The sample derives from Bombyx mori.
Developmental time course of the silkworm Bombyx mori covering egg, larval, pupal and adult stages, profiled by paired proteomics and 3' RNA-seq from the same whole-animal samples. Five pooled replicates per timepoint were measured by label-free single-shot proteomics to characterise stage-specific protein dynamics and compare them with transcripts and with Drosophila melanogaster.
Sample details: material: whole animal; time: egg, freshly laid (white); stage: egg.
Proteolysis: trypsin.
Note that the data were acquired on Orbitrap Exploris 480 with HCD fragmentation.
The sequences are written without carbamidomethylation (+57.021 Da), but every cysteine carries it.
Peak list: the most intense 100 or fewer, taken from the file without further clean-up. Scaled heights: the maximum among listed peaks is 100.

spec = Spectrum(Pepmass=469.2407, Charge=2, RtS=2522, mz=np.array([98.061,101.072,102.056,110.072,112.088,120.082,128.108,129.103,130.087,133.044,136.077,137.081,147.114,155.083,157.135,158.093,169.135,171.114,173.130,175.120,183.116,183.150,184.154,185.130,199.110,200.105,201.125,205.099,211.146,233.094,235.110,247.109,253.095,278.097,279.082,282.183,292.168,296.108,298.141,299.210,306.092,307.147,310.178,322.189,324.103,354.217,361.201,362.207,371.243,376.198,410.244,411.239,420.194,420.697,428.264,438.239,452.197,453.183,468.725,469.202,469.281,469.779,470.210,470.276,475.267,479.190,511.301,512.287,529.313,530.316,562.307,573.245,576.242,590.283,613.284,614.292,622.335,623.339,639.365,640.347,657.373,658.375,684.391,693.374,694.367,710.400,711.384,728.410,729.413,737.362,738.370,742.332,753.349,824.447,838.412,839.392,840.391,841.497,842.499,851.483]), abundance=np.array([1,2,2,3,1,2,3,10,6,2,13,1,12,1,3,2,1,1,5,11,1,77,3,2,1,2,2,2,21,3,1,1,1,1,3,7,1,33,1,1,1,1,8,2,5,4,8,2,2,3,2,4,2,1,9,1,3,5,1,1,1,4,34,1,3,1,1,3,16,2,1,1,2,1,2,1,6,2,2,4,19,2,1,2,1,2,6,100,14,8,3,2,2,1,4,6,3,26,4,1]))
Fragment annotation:
175.120 y1+
376.198 y3+
475.267 y4+
622.335 y5+
737.362 y6+
838.412 y7+
201.125 b2+
158.093 y1-NH3+
183.116 b2-H2O+
298.141 b3-H2O+
173.130 a2+
112.088 immonium R-NH3
120.082 immonium F
623.339 y5+ isotope
738.370 y6+ isotope
Call: VTDFVSNR - very likely
Mods: none | Elemental formula: C40H64N12O14 | Calculated mass: 936.4665 Da | Precursor mass error: +0.4 ppm | Share of listed intensity explained: 9% | Protein: DNA/RNA non-specific endonuclease domain-containing protein (A0A8R1WHH6) | Organism: Bombyx mori